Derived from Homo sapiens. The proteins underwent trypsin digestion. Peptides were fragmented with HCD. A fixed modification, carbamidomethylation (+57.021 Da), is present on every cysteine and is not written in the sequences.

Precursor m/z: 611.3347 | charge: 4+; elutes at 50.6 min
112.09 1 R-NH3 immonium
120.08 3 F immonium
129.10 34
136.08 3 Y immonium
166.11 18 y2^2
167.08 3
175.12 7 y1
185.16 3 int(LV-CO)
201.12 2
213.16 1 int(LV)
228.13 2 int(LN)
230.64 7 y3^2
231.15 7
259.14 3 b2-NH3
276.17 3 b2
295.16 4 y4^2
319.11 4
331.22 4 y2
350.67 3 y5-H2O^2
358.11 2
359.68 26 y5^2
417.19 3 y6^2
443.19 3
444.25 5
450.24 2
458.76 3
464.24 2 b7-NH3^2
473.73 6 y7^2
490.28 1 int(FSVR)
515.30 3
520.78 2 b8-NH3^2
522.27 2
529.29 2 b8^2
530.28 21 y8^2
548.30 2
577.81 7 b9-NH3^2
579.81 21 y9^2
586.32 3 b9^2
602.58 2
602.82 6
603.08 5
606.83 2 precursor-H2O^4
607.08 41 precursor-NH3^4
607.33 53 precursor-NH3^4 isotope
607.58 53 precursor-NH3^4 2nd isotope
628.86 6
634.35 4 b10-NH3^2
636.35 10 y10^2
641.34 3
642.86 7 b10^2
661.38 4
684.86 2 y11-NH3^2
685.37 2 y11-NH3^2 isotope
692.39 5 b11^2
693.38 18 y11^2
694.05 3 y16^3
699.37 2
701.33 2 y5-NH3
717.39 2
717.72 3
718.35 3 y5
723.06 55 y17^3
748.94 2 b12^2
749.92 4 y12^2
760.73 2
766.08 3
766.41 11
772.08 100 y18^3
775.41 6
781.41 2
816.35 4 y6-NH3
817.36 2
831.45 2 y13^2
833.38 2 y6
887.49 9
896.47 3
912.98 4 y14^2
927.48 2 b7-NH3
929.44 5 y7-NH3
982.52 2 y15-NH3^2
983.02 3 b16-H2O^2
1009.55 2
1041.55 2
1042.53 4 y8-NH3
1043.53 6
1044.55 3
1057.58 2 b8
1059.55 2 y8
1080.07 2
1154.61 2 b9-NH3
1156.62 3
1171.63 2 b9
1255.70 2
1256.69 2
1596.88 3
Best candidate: KFSVRYYLNLVLIDEEERR [near certain]
Precursor error: +1.2 ppm; Backbone bonds with an ion: 17 of 18; Species: Homo sapiens